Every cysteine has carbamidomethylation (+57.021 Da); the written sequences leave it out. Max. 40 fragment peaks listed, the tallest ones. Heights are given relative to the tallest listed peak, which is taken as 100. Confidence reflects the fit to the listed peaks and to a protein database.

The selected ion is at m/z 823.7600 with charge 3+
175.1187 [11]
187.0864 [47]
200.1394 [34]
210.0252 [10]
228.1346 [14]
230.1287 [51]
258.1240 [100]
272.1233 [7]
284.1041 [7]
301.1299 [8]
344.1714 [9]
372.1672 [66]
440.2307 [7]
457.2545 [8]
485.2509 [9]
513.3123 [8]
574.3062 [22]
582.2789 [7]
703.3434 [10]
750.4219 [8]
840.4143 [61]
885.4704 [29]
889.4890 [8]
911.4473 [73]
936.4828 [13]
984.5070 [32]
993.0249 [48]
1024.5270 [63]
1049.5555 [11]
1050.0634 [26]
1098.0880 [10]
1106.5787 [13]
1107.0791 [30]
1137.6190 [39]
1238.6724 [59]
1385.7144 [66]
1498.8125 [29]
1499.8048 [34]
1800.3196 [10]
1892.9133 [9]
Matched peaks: y1 (175.1187); y4 (574.3062); y5 (703.3434); y6 (840.4143); y7 (911.4473); y8 (1024.5270); y9 (1137.6190); y10 (1238.6724); y11 (1385.7144); y12 (1498.8125); y15^2+ (885.4704); y17^2+ (993.0249); y18^2+ (1049.5555); y19^2+ (1106.5787); b2 (258.1240); b3 (372.1672); b4 (485.2509); y17-NH3^2+ (984.5070); a2 (230.1287); a3 (344.1714); a4 (457.2545); internal NI-CO (200.1394); internal NI (228.1346); internal GDV (272.1233); internal WN (301.1299); y18^2+ isotope (1050.0634); y19^2+ isotope (1107.0791); y12 isotope (1499.8048)
Proposed peptide: AWNINTGDVLFTLLAHENWVR (confidence 0.99)
Theoretical neutral mass: 2468.2601 Da | Explained intensity: 87% | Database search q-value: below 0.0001 | Protein match: Lissencephaly-1 homolog (lis-1, Q9NDC9) | Order not fixed by the main ion series: A1-W2, N5-T6, G7-V9, N18-V20

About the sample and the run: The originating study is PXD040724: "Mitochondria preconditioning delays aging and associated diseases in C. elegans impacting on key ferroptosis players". Source species: Caenorhabditis elegans. Recorded for this sample: material: whole worms; extract: tryptic digest of worm lysate. Proteins were subjected to digestion with trypsin. Instrument: Q Exactive.